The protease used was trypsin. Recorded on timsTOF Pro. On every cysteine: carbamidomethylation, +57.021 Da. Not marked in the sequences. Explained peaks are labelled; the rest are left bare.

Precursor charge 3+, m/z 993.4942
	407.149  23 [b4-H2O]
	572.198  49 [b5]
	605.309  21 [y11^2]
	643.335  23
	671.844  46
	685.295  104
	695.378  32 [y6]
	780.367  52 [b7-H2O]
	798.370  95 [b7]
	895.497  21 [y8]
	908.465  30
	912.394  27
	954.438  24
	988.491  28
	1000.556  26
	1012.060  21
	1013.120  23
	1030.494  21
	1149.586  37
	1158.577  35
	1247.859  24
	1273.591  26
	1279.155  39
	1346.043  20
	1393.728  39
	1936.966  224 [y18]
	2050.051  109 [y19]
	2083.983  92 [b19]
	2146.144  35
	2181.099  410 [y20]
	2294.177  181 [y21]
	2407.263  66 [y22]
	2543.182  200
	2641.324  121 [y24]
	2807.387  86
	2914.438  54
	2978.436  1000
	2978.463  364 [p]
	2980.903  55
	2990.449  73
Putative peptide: SSYSM(ox)LLMLPDVMATLENAISPNHVTK
Certainty: 0.90
Modified residues: oxidation on M5
Chemical formula: C129H212N32O42S3
Monoisotopic mass: 2977.4599 Da
Backbone bonds with an ion: 9 of 26
Order not shown by the fragments: S1-Y3, S4-M5, P10-L16, E17-A19, I20-S21, P22-K27